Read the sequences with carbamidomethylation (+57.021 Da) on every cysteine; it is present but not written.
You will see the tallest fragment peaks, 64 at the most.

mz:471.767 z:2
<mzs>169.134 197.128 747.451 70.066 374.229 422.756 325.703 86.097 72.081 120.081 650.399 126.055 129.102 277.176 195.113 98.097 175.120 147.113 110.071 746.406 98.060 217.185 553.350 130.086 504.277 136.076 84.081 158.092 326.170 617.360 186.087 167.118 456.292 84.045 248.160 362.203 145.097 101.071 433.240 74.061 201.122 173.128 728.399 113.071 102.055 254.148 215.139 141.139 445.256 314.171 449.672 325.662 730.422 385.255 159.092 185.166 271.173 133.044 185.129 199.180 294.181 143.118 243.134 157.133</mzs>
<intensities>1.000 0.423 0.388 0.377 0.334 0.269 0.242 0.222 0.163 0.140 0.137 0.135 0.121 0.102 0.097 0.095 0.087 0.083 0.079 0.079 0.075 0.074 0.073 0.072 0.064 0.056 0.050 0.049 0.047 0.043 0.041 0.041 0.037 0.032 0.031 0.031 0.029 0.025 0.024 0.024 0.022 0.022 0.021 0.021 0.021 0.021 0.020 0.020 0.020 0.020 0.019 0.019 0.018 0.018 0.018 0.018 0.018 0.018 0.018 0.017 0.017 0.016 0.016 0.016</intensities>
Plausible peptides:
1) [Delta:H(2)C(2)]-AVELAANTK	high, 85%
Backbone bonds with an ion: 8 of 8; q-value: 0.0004; Residues whose order the peaks leave open: none
Ions assigned:
* 169.134 = a2
* 197.128 = b2
* 70.066 = a1
* 86.097 = immonium L/I
* 72.081 = immonium V
* 129.102 = y1-H2O
* 147.113 = y1
* 746.406 = y7
* 98.060 = b1
* 130.086 = y1-NH3
* 504.277 = y5
* 84.081 = immonium K-NH3
* 158.092 = internal AN-CO
* 326.170 = b3
* 617.360 = y6
* 186.087 = internal AN
* 84.045 = immonium E-H2O
* 248.160 = y2
* 362.203 = y3
* 433.240 = y4
* 74.061 = immonium T
* 728.399 = y7-H2O
* 102.055 = immonium E
* 215.139 = internal EL-CO
* 314.171 = internal ELA
* 185.129 = internal LA
* 243.134 = internal EL
* 157.133 = internal LA-CO

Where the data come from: This one is from Mus musculus. Sample conditions: strain: C57BL/6; material: jejunum enterocytes. The digesting enzyme was trypsin. MS/MS fragmentation: HCD.